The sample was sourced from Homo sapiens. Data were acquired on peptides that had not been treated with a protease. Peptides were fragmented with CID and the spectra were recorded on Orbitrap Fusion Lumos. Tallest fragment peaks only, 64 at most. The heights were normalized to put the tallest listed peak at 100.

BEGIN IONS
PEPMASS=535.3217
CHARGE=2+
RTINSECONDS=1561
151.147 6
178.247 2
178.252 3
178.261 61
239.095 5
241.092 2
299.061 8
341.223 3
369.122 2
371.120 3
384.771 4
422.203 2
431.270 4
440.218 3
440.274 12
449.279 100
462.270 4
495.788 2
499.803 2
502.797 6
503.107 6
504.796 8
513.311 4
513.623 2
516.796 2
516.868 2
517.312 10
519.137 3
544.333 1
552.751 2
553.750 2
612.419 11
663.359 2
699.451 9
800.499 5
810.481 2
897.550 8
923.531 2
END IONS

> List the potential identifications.
ATPTSPIRVK
Confidence: very high

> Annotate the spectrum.
y8^2 = 449.279, y8-18^2 = 440.274, y5 = 612.419, y6 = 699.451, y8 = 897.550, y7 = 800.499, b9^2 = 462.270, b5-18 = 440.218, y6-18^2 = 341.223, b9 = 923.531, y9^2 = 499.803

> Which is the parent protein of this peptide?
Filamin-A (FLNA, P21333), residues 856 to 865.

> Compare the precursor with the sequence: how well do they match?
A theoretical m/z of 535.3218 puts the error at -0.3 ppm.

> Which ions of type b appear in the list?
b9.